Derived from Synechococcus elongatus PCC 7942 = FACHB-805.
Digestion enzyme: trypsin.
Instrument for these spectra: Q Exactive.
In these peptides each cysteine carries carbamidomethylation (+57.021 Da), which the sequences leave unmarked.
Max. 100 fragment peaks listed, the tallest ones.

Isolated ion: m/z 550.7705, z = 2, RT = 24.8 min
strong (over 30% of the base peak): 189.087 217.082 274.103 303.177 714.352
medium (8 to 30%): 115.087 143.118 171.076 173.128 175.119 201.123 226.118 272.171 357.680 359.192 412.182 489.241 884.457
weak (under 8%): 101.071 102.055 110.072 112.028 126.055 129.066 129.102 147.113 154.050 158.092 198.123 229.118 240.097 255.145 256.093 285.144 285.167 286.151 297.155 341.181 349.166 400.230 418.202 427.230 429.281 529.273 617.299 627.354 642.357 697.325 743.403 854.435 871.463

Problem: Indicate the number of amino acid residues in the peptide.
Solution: 10 amino acid residues.

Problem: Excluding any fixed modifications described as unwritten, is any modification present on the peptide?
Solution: No modifications to list.

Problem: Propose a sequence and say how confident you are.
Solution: {"SEGLPQADQR": "99%"}

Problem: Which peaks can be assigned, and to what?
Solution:
* 175.12 = y1
* 303.18 = y2
* 418.20 = y3
* 489.24 = y4
* 617.30 = y5
* 714.35 = y6
* 357.68 = y6 2+
* 884.46 = y8
* 217.08 = b2
* 274.10 = b3
* 158.09 = y1-NH3
* 285.17 = y2-H2O
* 286.15 = y2-NH3
* 697.33 = y6-NH3
* 349.17 = y6-NH3 2+
* 256.09 = b3-H2O
* 189.09 = a2
* 198.12 = int. PQ-CO
* 226.12 = int. PQ
* 297.16 = int. PQA
* 412.18 = int. PQAD
* 101.07 = imm(Q)
* 102.06 = imm(E)

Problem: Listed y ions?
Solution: y1, y2, y3, y4, y5, y6 and y8.

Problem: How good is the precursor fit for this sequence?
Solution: Calculation gives m/z 550.7702, hence an error of +0.6 ppm.